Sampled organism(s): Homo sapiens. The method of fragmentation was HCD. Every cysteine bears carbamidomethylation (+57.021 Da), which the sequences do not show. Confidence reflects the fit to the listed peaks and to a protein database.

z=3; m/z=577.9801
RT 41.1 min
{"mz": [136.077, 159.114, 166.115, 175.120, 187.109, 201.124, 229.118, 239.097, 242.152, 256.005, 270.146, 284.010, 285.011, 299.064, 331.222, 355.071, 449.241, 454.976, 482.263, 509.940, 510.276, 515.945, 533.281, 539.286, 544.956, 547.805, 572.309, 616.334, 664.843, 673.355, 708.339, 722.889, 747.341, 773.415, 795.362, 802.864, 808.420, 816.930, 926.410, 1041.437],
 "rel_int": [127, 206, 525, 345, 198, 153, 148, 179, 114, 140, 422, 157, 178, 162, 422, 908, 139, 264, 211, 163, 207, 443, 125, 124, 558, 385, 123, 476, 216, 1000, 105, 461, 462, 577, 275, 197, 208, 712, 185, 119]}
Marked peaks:
ion	m/z
y11(2+)	673.355
y14(2+)	816.930
y13(2+)	773.415
y14(3+)	544.956
y2(2+)	166.115
y10(2+)	616.334
y12(2+)	722.889
y13(3+)	515.945
y2	331.222
b3-H2O	270.146
y9(2+)	547.805
y1	175.120
y11-NH3(2+)	664.843
y12(3+)	482.263
y14-NH3(2+)	808.420
a2	159.114
b2	187.109
internal-TV	201.124
internal-ID	229.118
imm. Y	136.077
y9-NH3(2+)	539.286
precursor-NH3(3+)	572.309
Suggested sequence: VSTVNHYSSVVIDRR
Conf.: high
Molecular formula: C74H122N24O24 | Calculated mass: 1730.9064 Da | Precursor mass error: +7.0 ppm | Cleavages seen: 8 of 14 | From protein: Serine/threonine-protein phosphatase 2A regulatory subunit B'' subunit alpha (PPP2R3A, Q06190) | Residues: 9-23 | Species: Homo sapiens